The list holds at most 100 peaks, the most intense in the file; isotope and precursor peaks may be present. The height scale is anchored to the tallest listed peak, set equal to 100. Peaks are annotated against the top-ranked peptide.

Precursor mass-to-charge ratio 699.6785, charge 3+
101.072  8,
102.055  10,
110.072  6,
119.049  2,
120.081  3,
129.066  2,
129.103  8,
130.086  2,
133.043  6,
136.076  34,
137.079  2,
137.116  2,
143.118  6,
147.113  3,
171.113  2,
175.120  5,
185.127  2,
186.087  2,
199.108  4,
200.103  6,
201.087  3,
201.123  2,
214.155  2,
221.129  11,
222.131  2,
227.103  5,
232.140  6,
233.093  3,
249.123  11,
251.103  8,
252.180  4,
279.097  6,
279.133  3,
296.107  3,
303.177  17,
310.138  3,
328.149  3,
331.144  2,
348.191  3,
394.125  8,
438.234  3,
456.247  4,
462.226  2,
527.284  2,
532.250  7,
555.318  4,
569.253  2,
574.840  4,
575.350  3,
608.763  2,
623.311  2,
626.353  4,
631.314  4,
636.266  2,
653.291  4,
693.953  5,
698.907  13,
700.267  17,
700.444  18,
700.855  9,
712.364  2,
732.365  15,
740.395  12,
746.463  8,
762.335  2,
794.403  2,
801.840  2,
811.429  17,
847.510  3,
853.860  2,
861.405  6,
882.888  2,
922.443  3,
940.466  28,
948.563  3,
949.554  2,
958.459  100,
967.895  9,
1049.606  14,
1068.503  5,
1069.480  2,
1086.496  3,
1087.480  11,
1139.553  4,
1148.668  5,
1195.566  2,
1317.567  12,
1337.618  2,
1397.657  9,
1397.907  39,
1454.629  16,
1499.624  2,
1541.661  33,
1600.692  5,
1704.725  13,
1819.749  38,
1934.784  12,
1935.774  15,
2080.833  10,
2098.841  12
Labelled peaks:
ion	m/z
y(1)	175.120
y(2)	303.177
y(4)	532.250
y(5)	631.314
y(6)	732.365
y(7)	861.405
y(8)	958.459
b(5)	456.247
b(6)	555.318
b(7)	626.353
b(8)	740.395
b(9)	811.429
b(10)	940.466
b(12)	1139.553
y(9)-18	1068.503
y(9)-17	1069.480
y(13)-17	1454.629
b(5)-18	438.234
b(9)-17	794.403
internal-PET-18	310.138
internal-PET	328.149
internal-PASTVA	527.284
immonium Q	101.072
immonium E	102.055
Call: VPASTVANAEAQPETVNDQR
Match confidence: 0.98
Alternatives: -
PTMs: none | Molecular formula: C86H141N27O34 | Calculated mass: 2096.0134 Da | Error: +0.1 ppm | Backbone bonds with an ion: 13 of 19 | From protein: Zinc finger and BTB domain-containing protein 38 (ZBTB38, A0A8V0ZSI2) | Protein positions: 287-306 | Protein's organism: Gallus gallus

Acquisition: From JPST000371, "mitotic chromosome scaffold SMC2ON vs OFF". Organism(s): Gallus gallus. Sample conditions: material: mitotic chromosome scaffold; silac mix: SMC2 on versus SMC2 off. Proteins were cut into peptides with trypsin. The mass spectrometer used for acquisition was LTQ Orbitrap Velos.